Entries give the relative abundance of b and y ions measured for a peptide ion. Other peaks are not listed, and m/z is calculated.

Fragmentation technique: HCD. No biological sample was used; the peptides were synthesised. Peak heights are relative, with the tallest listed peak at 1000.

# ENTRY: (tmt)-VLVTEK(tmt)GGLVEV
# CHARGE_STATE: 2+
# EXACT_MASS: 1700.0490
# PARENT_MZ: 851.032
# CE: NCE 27
Peak,MZ,rel_int,Annotation
1,247.129,10,y2
2,329.239,390,b1
3,442.323,240,b2
4,541.391,270,b3
5,564.873,190,b6^2
6,593.384,60,b7^2
7,621.895,130,b8^2
8,642.439,60,b4
9,678.437,550,b9^2
10,686.916,10,y11^2
11,727.971,980,b10^2
12,771.481,100,b5
13,792.492,1000,b11^2
14,930.582,90,y7
15,1059.625,30,y8
16,1160.672,110,y9
17,1259.741,70,y10
18,1372.825,100,y11

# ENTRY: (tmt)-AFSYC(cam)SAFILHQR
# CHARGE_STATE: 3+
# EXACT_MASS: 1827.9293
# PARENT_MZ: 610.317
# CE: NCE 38
Peak,MZ,rel_int,Annotation
1,175.119,330,y1
2,220.622,160,y3^2
3,277.164,110,y4^2
4,301.207,150,b1
5,303.178,220,y2
6,333.706,70,y5^2
7,407.240,80,y6^2
8,440.236,600,y3
9,442.759,40,y7^2
10,448.276,280,b2
11,535.308,1000,b3
12,553.320,810,y4
13,666.405,540,y5
14,698.371,570,b4
15,813.473,570,y6
16,858.402,150,b5
17,884.510,240,y7
18,945.434,200,b6
19,971.542,290,y8
20,1016.471,270,b7
21,1131.573,50,y9
22,1163.539,110,b8

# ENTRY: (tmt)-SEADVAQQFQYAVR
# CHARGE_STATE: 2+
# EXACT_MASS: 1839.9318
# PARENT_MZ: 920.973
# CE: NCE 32
Peak,MZ,rel_int,Annotation
1,175.119,375,y1
2,317.202,188,b1
3,345.224,62,y3
4,446.245,312,b2
5,508.288,125,y4
6,517.282,125,b3
7,632.309,1000,b4
8,636.346,62,y5
9,731.377,375,b5
10,783.415,125,y6
11,802.414,312,b6
12,911.473,125,y7
13,930.473,250,b7
14,1039.532,125,y8
15,1058.532,188,b8
16,1110.569,312,y9
17,1205.600,125,b9
18,1209.637,562,y10
19,1324.664,125,y11
20,1333.659,62,b10
21,1395.702,188,y12
22,1524.744,125,y13
23,1666.827,62,b13

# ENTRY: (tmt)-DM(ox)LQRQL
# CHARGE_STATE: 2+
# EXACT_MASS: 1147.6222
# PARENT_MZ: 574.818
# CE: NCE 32
Peak,MZ,rel_int,Annotation
1,132.102,90,y1
2,260.160,110,y2
3,345.197,860,b1
4,416.262,100,y3
5,445.242,1000,b5^2
6,492.233,200,b2
7,509.271,260,b6^2
8,544.320,150,y4
9,605.317,340,b3
10,657.404,120,y5
11,733.375,360,b4
12,804.440,460,y6

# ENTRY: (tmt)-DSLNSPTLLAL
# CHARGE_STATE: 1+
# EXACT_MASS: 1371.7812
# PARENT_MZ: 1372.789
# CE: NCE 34
Peak,MZ,rel_int,Annotation
1,345.197,280,b1
2,432.229,330,b2
3,545.313,380,b3
4,627.408,60,y6
5,659.356,910,b4
6,714.440,10,y7
7,746.388,1000,b5
8,843.441,70,b6
9,944.489,570,b7
10,1028.599,10,y10
11,1057.573,700,b8
12,1170.657,540,b9
13,1241.694,240,b10

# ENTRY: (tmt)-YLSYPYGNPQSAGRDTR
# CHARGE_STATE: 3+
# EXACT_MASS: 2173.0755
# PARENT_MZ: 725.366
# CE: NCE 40
Peak,MZ,rel_int,Annotation
1,175.119,240,y1
2,276.167,1000,y2
3,391.194,30,y3
4,393.234,260,b1
5,494.252,60,y9^2
6,506.318,190,b2
7,579.784,10,y11^2
8,593.350,420,b3
9,675.353,20,y6
10,709.842,50,y13^2
11,756.413,390,b4
12,762.385,30,y7
13,834.890,20,y15^2
14,853.466,20,b5
15,890.444,20,y8
16,891.432,30,y16^2
17,892.452,40,b14^2
18,949.965,70,b15^2
19,987.497,50,y9
20,1000.489,30,b16^2
21,1016.529,40,b6
22,1073.551,50,b7
23,1158.561,20,y11
24,1187.593,60,b8
25,1321.624,20,y12
26,1418.677,10,y13

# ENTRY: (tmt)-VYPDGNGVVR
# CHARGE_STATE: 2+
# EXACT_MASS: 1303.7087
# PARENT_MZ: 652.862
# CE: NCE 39
Peak,MZ,rel_int,Annotation
1,175.119,420,y1
2,274.187,30,y2
3,329.239,630,b1
4,407.214,40,y8^2
5,430.277,30,y4
6,492.302,470,b2
7,544.320,20,y5
8,601.342,1000,y6
9,704.382,290,b4
10,716.369,50,y7
11,761.403,70,b5
12,813.421,370,y8
13,875.446,40,b6
14,932.468,260,b7
15,976.485,310,y9
16,1031.536,90,b8
17,1130.604,80,b9

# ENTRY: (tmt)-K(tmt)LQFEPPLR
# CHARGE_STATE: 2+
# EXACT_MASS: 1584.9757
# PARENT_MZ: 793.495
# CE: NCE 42
Peak,MZ,rel_int,Annotation
1,175.119,520,y1
2,288.203,60,y2
3,385.256,60,y3
4,482.309,1000,y4
5,488.323,70,b4^2
6,552.845,140,b5^2
7,587.428,250,b1
8,601.371,100,b6^2
9,700.512,130,b2
10,828.571,170,b3
11,886.478,30,y7
12,975.639,90,b4
13,999.562,60,y8
14,1104.682,100,b5

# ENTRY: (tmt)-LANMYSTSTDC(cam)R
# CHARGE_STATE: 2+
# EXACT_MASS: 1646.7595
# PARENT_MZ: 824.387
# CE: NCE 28
Peak,MZ,rel_int,Annotation
1,175.119,50,y1
2,335.150,1000,y2
3,343.254,150,b1
4,414.291,70,b2
5,450.177,20,y3
6,528.334,80,b3
7,638.256,20,y5
8,659.375,90,b4
9,739.304,10,y6
10,822.438,100,b5
11,826.336,40,y7
12,909.470,40,b6
13,989.399,50,y8
14,1010.518,40,b7
15,1097.550,30,b8
16,1120.440,40,y9
17,1198.598,20,b9
18,1234.483,60,y10
19,1305.520,120,y11
20,1313.625,450,b10
21,1473.655,20,b11

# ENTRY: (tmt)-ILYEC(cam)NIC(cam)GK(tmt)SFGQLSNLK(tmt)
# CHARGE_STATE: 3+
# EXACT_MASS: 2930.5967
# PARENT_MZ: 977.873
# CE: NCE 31
Peak,MZ,rel_int,Annotation
1,343.254,800,b1
2,376.276,800,y1
3,456.338,600,b2
4,489.360,200,y2
5,603.403,200,y3
6,619.402,400,b3
7,690.435,400,y4
8,748.444,400,b4
9,803.519,200,y5
10,818.993,400,y11^2
11,855.460,600,b10^2
12,898.976,800,b11^2
13,955.550,600,y13^2
14,988.599,400,y7
15,1001.021,200,b13^2
16,1012.572,200,y14^2
17,1022.518,200,b6
18,1065.050,600,b14^2
19,1092.587,400,y15^2
20,1121.592,400,b15^2
21,1135.602,400,b7
22,1157.108,600,y16^2
23,1165.108,200,b16^2
24,1222.129,200,b17^2
25,1238.640,800,y17^2
26,1278.671,200,b18^2
27,1295.182,1000,y18^2

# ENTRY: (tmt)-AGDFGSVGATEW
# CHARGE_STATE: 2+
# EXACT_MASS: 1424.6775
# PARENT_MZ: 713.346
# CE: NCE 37
Peak,MZ,rel_int,Annotation
1,205.097,570,y1
2,301.207,150,b1
3,334.140,30,y2
4,358.229,50,b2
5,435.187,30,y3
6,473.256,600,b3
7,620.324,190,b4
8,677.346,330,b5
9,764.378,1000,b6
10,863.446,270,b7
11,920.468,400,b8
12,991.505,230,b9
13,1092.552,60,b10
14,1221.595,40,b11

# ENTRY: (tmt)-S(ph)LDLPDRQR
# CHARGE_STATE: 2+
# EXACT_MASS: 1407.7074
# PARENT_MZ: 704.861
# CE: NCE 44
Peak,MZ,rel_int,Annotation
1,175.119,900,y1
2,303.178,1000,y2
3,336.183,130,y5^2
4,392.725,380,y6^2
5,397.169,90,b1
6,459.279,640,y3
7,625.280,90,b3
8,671.358,60,y5
9,738.364,20,b4
10,784.442,150,y6